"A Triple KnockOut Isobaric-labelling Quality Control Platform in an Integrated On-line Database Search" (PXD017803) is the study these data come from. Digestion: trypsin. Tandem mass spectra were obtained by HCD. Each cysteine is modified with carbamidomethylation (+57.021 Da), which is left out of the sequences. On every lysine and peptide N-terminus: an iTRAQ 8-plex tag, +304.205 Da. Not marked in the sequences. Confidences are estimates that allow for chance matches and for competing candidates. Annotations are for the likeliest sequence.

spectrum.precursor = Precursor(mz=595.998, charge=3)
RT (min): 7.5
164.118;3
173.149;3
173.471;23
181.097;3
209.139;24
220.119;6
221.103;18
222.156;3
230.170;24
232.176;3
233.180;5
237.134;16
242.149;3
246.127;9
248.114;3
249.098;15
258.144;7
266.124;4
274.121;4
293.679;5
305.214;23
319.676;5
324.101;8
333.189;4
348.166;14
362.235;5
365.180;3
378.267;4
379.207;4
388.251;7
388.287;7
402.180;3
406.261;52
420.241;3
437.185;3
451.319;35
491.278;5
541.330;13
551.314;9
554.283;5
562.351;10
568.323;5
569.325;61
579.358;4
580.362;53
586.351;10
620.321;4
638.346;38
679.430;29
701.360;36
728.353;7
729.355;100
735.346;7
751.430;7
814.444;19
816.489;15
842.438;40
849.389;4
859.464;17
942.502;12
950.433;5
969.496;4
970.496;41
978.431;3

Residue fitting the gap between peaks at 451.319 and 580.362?
It works out to 129.043, which fits glutamate (E) (residue mass 129.043).

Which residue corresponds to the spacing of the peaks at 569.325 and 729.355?
The distance between the peaks is 160.030, which fits the residue mass of cysteine (C) with carbamidomethylation, 160.031.

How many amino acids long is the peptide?
It contains 9 residues.

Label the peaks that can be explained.
451.319 y1 +K; 580.362 y2 +E; 679.430 y3 +V; 816.489 y4 +H; 406.261 b1 +T; 569.325 b2 +Y; 729.355 b3 +C; 842.438 b4 +L; 970.496 b5 +Q; 554.283 b6^2 +H; 562.351 y2-H2O; 551.314 b2-H2O; 378.267 a1; 541.330 a2; 701.360 a3; 814.444 a4; 942.502 a5; 209.139 int HV-CO; 237.134 int HV; 242.149 int LQ; 246.127 int CL-CO; 266.124 int QH; 274.121 int CL; 324.101 int YC; 379.207 int LQH; 402.180 int CLQ; 437.185 int YCL; 305.214 whole tag

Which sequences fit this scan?
TYCLQHVEK
P(correct): 0.99

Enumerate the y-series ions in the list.
y1, y2, y3 and y4.

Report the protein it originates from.
Phosphomannomutase (SEC53, P07283), residues 197 to 205.

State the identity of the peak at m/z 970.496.
m/z 970.496, ion b5, the first 5 residues (TYCLQ), charge 1+.

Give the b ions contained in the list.
b1, b2, b3, b4, b5 and b6.